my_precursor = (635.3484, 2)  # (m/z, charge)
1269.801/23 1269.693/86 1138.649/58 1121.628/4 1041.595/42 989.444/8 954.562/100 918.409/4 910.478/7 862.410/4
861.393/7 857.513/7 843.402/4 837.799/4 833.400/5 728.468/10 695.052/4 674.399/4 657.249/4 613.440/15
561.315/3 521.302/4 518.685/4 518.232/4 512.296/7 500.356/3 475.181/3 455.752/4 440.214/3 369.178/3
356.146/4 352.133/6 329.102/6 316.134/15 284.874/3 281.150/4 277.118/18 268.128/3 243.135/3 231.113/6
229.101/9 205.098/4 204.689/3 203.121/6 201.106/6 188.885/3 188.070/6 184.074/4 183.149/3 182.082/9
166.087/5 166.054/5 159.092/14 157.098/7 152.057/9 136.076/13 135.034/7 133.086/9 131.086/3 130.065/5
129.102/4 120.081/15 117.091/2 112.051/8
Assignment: MPSPEDLRLVL (almost certain)
Mods: none; Chemical formula: C56H96N14O17S; Calculated monoisotopic mass: 1268.6799 Da; Mass error: +1.9 ppm; Explained intensity: 56%; Bonds covered: 7 of 10; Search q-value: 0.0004; Organism: Homo sapiens; Precursor neutral mass: 1268.682 Da
Peak annotations: 500.356: y4, 613.440: y5, 728.468: y6, 857.513: y7, 954.562: y8, 1041.595: y9, 521.302: y9 2+, 1138.649: y10, 229.101: b2, 316.134: b3, 512.296: y9-H2O 2+, 1121.628: y10-NH3, 561.315: y10-NH3 2+, 201.106: a2, 1269.693: prec

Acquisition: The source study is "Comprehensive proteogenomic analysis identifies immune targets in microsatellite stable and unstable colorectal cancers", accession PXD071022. The biological source of the sample is Homo sapiens. Experimental condition: material: primary tumor tissue (rectum); clinical group: rectum adenocarcinoma; extract: HLA class I peptides (W6/32 immunoprecipitation). The peptides under study were measured in the absence of a protease digestion step. The measurements were made on Orbitrap Ascend.